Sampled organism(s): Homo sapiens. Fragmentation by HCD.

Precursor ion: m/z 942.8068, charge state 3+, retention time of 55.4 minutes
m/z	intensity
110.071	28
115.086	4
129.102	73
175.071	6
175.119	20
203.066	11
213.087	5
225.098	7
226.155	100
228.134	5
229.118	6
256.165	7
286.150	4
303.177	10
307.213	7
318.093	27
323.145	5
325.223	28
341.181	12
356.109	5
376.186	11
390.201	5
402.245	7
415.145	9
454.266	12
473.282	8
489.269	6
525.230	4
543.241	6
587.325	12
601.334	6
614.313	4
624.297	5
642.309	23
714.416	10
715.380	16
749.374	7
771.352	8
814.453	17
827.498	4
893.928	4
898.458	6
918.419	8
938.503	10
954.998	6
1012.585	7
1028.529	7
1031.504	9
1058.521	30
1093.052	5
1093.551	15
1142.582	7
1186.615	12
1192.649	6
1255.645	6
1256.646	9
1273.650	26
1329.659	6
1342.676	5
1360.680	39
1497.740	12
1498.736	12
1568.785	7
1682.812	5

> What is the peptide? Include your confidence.
SDDPKVEFLLNAHSSKDEVQNAVQR
How sure: 99%

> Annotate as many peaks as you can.
immonium H at 110.07, a2 at 175.07, y1 at 175.12, b2 at 203.07, internal-DP at 213.09, internal-HS at 225.10, internal-PK at 226.16, internal-LN at 228.13, internal-VE at 229.12, y2-NH3 at 286.15, y2 at 303.18, b3 at 318.09, internal-NAH at 323.15, internal-PKV at 325.22, internal-DPK at 341.18, internal-VEF at 376.19, internal-EFL at 390.20, y3 at 402.25, b4 at 415.15, internal-PKVE at 454.27, y4 at 473.28, internal-VEFL at 489.27, b5-H2O at 525.23, b5 at 543.24, y5 at 587.33, internal-PKVEF at 601.33, a6 at 614.31, b6-H2O at 624.30, b6 at 642.31, internal-PKVEFL at 714.42, y6 at 715.38, y13 2+ at 749.37, b7 at 771.35, y7 at 814.45, y16 2+ at 898.46, b8 at 918.42, y17 2+ at 955.00, y18 2+ at 1028.53, b9 at 1031.50, y9 at 1058.52, y19 2+ at 1093.05, y20 2+ at 1142.58, y10 at 1186.62, y11-H2O at 1255.65, y11-H2O 13C at 1256.65, y11 at 1273.65, b12 at 1329.66, y12-H2O at 1342.68, y12 at 1360.68, y13 at 1497.74, y13 13C at 1498.74, y14 at 1568.79, y15 at 1682.81

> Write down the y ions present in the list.
y1, y2, y3, y4, y5, y6, y7, y9, y10, y11, y12, y13, y14, y15, y16, y17, y18, y19 and y20.

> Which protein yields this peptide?
Collagen alpha-3(VI) chain (COL6A3, P12111), residues 1277 to 1301.

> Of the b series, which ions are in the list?
b2, b3, b4, b5, b6, b7, b8, b9 and b12.